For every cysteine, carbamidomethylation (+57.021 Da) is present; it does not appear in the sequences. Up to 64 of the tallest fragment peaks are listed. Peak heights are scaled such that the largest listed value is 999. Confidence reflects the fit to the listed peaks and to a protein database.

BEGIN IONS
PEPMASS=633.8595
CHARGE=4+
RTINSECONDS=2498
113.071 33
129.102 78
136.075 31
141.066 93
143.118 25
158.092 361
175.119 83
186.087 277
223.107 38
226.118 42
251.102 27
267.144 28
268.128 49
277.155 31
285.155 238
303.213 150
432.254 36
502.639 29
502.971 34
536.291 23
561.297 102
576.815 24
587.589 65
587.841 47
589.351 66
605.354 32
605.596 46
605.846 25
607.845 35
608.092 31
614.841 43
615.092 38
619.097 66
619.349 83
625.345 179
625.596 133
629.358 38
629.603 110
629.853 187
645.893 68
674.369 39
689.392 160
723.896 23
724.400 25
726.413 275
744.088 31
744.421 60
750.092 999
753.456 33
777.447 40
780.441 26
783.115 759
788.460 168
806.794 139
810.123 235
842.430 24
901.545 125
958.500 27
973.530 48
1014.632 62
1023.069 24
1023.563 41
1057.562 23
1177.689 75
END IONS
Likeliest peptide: NAVAGVRETESKIYLLVKEEKR (prob. 0.99)
PTMs: none
Theoretical neutral mass: 2531.4071 Da
Mass error: +0.7 ppm
Protein: Collectin-11 (COLEC11, Q9BWP8)
Measured neutral mass: 2531.409 Da
Residues the ladder does not order: G5-E10, S11-K12
Peak labels: 175.119 y1+ | 303.213 y2+ | 432.254 y3+ | 561.297 y4+ | 689.392 y5+ | 788.460 y6+ | 901.545 y7+ | 1014.632 y8+ | 1177.689 y9+ | 589.351 y9++ | 645.893 y10++ | 753.456 y12++ | 502.639 y12+++ | 726.413 y18+++ | 750.092 y19+++ | 783.115 y20+++ | 587.589 y20++++ | 806.794 y21+++ | 186.087 b2+ | 285.155 b3+ | 267.144 b3-H2O+ | 268.128 b3-NH3+ | 158.092 a2+ | 629.358 precursor-H2O++++ | 629.603 precursor-NH3++++ | 277.155 IY internal | 136.075 immonium Y | 502.971 y12+++ 13C | 587.841 y20++++ 13C | 629.853 precursor-NH3++++ 13C

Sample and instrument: The biological source of the sample is Homo sapiens. Peptides were produced with trypsin as the protease. Note that fragmentation was by HCD.